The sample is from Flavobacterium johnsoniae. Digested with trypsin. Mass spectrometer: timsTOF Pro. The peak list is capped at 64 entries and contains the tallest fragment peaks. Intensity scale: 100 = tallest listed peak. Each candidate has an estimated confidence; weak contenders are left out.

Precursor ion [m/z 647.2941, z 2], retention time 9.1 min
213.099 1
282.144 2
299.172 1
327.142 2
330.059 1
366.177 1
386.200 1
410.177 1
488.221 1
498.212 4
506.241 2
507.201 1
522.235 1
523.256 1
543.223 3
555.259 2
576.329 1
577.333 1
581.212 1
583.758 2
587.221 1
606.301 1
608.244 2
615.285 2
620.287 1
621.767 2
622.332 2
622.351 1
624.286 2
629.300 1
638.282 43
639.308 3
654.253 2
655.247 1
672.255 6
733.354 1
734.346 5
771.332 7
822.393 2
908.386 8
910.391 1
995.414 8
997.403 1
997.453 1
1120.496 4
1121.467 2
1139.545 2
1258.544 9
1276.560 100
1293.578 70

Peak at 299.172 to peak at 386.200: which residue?
The peaks are 87.028 apart, matching serine (S) with residue mass 87.032.

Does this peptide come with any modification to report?
Nope.

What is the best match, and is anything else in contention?
QGISHVESEGGGH (0.99)

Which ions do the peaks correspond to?
213.099 y2, 327.142 y4, 543.223 y6, 672.255 y7, 771.332 y8, 908.386 y9, 995.414 y10, 498.212 y10^2, 299.172 b3, 386.200 b4, 523.256 b5, 622.332 b6, 654.253 y7-18, 282.144 b3-17, 506.241 b5-17, 733.354 b7-18, 734.346 b7-17, 1120.496 b12-18, 1121.467 b12-17, 638.282 p-18^2, 1293.578 p, 366.177 int. HVE

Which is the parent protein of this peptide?
MFS transporter, FHS family, L-fucose permease (SAMN05444388_10234, A0A1M6XT79), residues 476 to 488.

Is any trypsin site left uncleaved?
None.